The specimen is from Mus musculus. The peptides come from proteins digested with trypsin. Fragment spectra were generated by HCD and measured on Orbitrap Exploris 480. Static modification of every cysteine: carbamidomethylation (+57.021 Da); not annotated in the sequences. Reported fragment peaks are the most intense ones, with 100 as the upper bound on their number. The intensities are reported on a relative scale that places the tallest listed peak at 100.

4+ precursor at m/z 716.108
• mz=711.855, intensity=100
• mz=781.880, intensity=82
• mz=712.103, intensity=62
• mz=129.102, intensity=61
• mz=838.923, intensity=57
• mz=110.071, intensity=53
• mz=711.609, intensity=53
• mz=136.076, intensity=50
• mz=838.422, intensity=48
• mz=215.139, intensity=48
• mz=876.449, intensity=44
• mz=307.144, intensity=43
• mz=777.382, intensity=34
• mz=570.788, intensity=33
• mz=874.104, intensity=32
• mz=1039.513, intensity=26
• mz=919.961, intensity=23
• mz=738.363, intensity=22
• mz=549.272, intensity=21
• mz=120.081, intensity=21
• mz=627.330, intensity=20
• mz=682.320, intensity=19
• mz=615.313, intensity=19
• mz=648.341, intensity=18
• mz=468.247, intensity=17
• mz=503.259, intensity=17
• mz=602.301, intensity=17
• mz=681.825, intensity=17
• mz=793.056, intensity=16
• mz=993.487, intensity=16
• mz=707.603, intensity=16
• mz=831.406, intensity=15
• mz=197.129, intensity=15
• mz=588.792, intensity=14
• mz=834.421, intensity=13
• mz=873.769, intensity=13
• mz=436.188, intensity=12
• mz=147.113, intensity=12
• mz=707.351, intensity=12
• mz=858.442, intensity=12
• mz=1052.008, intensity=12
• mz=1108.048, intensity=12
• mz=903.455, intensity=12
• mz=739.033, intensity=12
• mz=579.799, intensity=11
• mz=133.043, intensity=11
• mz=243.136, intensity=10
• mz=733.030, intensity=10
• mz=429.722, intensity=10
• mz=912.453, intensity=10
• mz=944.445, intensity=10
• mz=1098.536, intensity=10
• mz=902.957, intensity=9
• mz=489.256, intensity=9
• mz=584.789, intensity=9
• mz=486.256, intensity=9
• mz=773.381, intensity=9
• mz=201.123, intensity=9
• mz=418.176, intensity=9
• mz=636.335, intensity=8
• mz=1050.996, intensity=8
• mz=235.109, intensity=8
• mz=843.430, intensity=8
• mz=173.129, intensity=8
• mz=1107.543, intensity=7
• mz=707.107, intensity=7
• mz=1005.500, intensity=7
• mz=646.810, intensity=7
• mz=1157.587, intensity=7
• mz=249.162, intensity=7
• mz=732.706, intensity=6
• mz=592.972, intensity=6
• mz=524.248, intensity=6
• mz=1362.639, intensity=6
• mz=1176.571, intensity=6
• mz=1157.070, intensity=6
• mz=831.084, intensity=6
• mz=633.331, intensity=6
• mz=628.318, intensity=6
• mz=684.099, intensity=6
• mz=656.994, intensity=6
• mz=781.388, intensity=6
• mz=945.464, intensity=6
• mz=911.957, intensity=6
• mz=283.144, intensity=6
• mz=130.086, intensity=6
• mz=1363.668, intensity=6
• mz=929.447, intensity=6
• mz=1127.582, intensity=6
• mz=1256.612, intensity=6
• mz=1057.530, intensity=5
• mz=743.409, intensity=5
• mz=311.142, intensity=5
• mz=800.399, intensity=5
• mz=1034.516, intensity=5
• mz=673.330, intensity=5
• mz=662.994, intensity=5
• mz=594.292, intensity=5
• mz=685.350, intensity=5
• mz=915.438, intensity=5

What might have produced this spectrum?
EIKDFKDFYLSIADHYVEVLECK
Confidence in the match: secure, 99%
Runners-up: none

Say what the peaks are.
110.07 Imm-H
120.08 Imm-F
129.10 y1-18
130.09 y1-17
133.04 Imm-C(cam)
136.08 Imm-Y
147.11 y1
173.13 int. LS-28
201.12 int. LS
215.14 a2
243.14 b2
283.14 int. FY-28
307.14 y2
311.14 int. FY
418.18 y3-18
429.72 b7-18^2
436.19 y3
468.25 b4-18
486.26 b4
503.26 b8-18^2
549.27 y4
584.79 b9-18^2
588.79 y9^2
615.31 b5-18
633.33 b5
648.34 y5
681.83 y11^2
682.32 y11^2 iso1
711.61 precursor-18^4
711.86 precursor-17^4
712.10 precursor-17^4 iso1
738.36 y12^2
743.41 b6-18
777.38 y6
781.88 y13^2
834.42 b14-18^2
838.42 y14^2
838.92 y14^2 iso1
843.43 b14^2
858.44 b7-18
873.77 y21^3
874.10 y21^3 iso1
876.45 b7
902.96 b15-18^2
903.46 b15-17^2
911.96 b15^2
912.45 b15^2 iso1
919.96 y15^2
993.49 b16^2
1005.50 b8-18
1034.52 b17-17^2
1039.51 y8
1051.00 y17^2
1098.54 b18-18^2
1107.54 b18^2
1108.05 b18^2 iso1
1157.07 b19^2
1176.57 y9
1362.64 y11

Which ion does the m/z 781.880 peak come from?
The ion y13^2 gives the peak at m/z 781.880; it corresponds to the last 13 residues (SIADHYVEVLECK), charge 2+.

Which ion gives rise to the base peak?
The peak at m/z 711.855 is assigned to precursor-17^4, which represents the whole peptide after loss of ammonia.

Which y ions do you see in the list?
y1, y2, y3, y4, y5, y6, y8, y9, y11, y12, y13, y14, y15, y17 and y21.